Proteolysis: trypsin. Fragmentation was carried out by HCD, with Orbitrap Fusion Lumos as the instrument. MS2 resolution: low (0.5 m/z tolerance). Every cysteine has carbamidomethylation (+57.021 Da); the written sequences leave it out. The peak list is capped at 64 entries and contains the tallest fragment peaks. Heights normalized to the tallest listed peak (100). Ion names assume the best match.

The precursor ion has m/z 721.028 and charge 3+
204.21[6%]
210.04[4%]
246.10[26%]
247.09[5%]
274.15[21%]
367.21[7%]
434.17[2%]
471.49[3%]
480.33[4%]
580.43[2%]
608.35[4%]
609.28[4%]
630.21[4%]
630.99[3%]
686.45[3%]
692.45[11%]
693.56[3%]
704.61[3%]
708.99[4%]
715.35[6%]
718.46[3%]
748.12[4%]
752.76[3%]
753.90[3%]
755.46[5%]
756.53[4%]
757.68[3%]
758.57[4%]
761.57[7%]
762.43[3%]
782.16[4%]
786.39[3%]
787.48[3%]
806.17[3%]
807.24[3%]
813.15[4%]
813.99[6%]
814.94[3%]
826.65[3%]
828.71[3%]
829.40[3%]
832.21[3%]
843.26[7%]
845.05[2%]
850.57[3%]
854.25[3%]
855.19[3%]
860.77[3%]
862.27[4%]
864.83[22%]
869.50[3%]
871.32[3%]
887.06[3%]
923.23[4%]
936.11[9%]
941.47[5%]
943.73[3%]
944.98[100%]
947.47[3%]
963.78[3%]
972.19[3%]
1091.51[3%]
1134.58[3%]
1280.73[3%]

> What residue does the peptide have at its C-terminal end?
Residue: lysine (K).

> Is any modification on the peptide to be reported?
None to report.

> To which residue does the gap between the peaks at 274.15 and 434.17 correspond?
Observed 160.02, residue mass 160.03, matched to cysteine (C) with carbamidomethylation.

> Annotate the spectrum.
944.98 → y14 2+
246.10 → a2
864.83 → y13 2+
274.15 → b2
692.45 → y15 3+
367.21 → y3
813.99 → y12 2+
204.21 → y2
755.46 → y6
941.47 → y7
480.33 → y4
608.35 → y5
1091.51 → b8
786.39 → b6-H2O
434.17 → b3

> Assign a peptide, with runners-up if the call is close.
{"SWCTLRTWEWFKLYGK": "99%"}

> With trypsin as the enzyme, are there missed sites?
Yes: after R6 and K12 (2 in all).

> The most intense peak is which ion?
Assignment for m/z 944.98: y14 2+, i.e. the last 14 residues (CTLRTWEWFKLYGK), charge 2+.

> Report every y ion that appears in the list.
y2, y3, y4, y5, y6, y7, y12, y13, y14 and y15.

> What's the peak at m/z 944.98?
Assignment for m/z 944.98: y14 2+, i.e. the last 14 residues (CTLRTWEWFKLYGK), charge 2+.